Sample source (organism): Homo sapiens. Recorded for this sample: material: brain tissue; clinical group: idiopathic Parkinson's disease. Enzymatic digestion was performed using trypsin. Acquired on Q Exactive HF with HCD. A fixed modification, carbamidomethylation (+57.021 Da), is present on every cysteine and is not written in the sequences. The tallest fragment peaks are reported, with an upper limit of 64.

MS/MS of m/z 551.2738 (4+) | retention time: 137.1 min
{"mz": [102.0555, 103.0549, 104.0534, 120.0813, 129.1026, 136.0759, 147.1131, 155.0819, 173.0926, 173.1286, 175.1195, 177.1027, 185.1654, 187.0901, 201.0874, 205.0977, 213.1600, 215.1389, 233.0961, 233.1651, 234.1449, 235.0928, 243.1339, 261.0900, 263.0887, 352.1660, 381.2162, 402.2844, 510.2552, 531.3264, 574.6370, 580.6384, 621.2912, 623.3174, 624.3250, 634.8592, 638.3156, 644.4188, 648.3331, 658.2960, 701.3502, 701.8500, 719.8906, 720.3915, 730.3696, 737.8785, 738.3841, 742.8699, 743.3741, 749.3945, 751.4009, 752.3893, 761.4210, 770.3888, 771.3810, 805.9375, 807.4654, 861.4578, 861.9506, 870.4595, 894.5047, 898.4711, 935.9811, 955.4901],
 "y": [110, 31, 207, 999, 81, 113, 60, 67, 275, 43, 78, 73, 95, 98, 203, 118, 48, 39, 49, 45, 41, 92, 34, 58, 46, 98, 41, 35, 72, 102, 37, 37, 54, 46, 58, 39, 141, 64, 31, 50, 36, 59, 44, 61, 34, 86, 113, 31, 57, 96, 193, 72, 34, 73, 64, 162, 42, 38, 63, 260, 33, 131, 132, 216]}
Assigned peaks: 175.12 is y1; 402.28 is y3; 531.33 is y4; 807.47 is y6; 894.50 is y7; 634.86 is y10²⁺; 749.39 is y12²⁺; 805.94 is y13²⁺; 870.46 is y14²⁺; 580.64 is y14³⁺; 935.98 is y15²⁺; 624.33 is y15³⁺; 201.09 is b2; 861.46 is y14-H2O²⁺; 861.95 is y14-NH3²⁺; 173.09 is a2; 215.14 is int EL-CO; 233.10 is int EM-CO; 235.09 is int MM-CO; 243.13 is int EL; 261.09 is int EM; 263.09 is int MM; 102.06 is imm E; 104.05 is imm M; 120.08 is imm F; 136.08 is imm Y
Interpretation: AEMMELNDRFASYIEKVR
Probability: 0.99
Modified residues: none
Elemental formula: C95H152N26O30S2
Precursor mass error: +2.4 ppm
Backbone bonds with an ion: 11 of 17
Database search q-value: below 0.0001
From protein: Glial fibrillary acidic protein (GFAP, P14136)
Measured neutral mass: 2201.066 Da
Residues whose order the peaks leave open: A1-E2, N7-D8, R9-A11, Y13-I14, K16-V17
Likely co-fragmented peptide: FGFLQEFSK/2 at m/z 551.78, with 147.11 is y1; 205.10 is b2; 234.14 is y2; 352.17 is b3; 381.22 is y3; 510.26 is y4; 638.32 is y5; 751.40 is y6; 898.47 is y7; 955.49 is y8